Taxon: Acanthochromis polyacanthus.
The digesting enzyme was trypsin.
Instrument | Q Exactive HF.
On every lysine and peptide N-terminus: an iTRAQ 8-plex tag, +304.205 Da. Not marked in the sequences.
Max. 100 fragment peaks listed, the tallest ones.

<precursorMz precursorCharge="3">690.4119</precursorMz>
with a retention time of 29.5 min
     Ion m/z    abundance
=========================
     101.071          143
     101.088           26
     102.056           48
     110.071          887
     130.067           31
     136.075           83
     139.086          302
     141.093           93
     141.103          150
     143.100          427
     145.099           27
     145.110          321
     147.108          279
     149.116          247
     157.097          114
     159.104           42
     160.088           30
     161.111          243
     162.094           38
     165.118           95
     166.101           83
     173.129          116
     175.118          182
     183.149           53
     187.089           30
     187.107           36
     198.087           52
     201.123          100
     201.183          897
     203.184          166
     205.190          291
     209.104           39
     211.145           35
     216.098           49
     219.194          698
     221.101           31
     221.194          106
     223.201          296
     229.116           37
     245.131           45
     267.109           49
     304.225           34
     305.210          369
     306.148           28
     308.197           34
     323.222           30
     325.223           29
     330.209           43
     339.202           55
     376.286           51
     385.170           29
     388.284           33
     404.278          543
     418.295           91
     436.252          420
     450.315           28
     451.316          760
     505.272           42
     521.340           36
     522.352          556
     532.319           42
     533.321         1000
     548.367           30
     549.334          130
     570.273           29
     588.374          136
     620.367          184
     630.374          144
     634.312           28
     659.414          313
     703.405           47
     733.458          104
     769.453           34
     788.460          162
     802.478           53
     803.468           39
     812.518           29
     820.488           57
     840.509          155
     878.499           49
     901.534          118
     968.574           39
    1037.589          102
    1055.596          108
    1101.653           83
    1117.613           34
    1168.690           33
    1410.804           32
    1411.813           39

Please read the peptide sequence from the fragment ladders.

The precursor ion (m/z 690.4119, charge 3+) has a neutral mass of 2068.214 Da.

Reading from the C-terminal end, the y series starts at water plus a proton (19.018):
y1 451.316: +432.298 = K(+304.21)
y2 522.352: +71.036 = A
y3 659.414: +137.062 = H
y4 788.460: +129.046 = E
y5 901.534: +113.074 = L/I
y7 1101.653: +200.119 = a gap that could be L/I + S, or T + V
MH+ exceeds the last y ion by 967.57, corresponding to an unassigned stretch

In the b series, reading runs from the N-terminus and begins at a proton (1.007):
b1 404.278: +403.271 = V with the terminal +304.21
b2 533.321: +129.043 = E
b3 630.374: +97.053 = P
b5 840.509: +210.135 = a gap that could be L/I + P
b6 968.574: +128.065 = Q
b7 1055.596: +87.022 = S
b8 1168.690: +113.094 = L/I
b10 1410.804: +242.114 = a gap that could be E + L/I, or N + Q
What remains between the final b ion and the whole peptide (MH+, less water)? 640.41 = an unassigned stretch

Reading, N- to C-terminus: VEP(210.135 Da)QSLLEHAK (unresolved stretches are given as masses). L is written for L/I.

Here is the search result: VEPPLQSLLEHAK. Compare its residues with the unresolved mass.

- PL: calculated 210.137, observed 210.135
The whole peptide comes to 2068.214 Da, against 2068.214 measured.

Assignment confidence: confident, 99%
Interpreted peaks: 101.071 imm Q | 102.056 imm E | 110.071 imm H | 305.210 whole tag | 308.197 int(PPL) | 330.209 y(3)++ | 339.202 int(PLQ) | 376.286 a(1) | 404.278 b(1) | 436.252 int(PPLQ) | 451.316 y(1) | 522.352 y(2) | 533.321 b(2) | 630.374 b(3) | 659.414 y(3) | 788.460 y(4) | 812.518 a(5) | 840.509 b(5) | 901.534 y(5) | 968.574 b(6) | 1037.589 b(7)-H2O | 1055.596 b(7) | 1101.653 y(7) | 1168.690 b(8) | 1410.804 b(10) | 1411.813 b(10) isotope